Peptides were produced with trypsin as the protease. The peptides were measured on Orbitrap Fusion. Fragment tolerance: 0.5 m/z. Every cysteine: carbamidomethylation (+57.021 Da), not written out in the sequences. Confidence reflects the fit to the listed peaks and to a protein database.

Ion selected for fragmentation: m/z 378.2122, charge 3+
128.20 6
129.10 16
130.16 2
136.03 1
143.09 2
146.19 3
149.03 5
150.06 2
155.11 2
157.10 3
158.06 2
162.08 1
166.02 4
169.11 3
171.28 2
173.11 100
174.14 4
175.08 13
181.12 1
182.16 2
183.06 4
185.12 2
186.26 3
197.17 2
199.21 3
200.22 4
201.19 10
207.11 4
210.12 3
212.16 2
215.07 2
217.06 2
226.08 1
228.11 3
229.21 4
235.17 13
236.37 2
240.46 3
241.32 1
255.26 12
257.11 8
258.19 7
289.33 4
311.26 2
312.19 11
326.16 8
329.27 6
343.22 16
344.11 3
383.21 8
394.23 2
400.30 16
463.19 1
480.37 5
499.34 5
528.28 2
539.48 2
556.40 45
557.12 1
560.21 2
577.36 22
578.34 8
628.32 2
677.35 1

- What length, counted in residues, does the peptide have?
  Residues: 11.

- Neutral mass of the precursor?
  1131.615 Da, where the mass equals 3 times (m/z − 1.00728).

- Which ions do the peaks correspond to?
  175.08 = y1+, 343.22 = y3+, 480.37 = y4+, 577.36 = y5+, 289.33 = y5++, 201.19 = b2+, 329.27 = b4+, 556.40 = b6+, 311.26 = b4-H2O+, 173.11 = a2+, 578.34 = y5+ M+1

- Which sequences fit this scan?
  SLGAQVPHPAR
Estimated confidence: near certain
Other contenders: none

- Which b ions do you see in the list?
  b2, b4 and b6.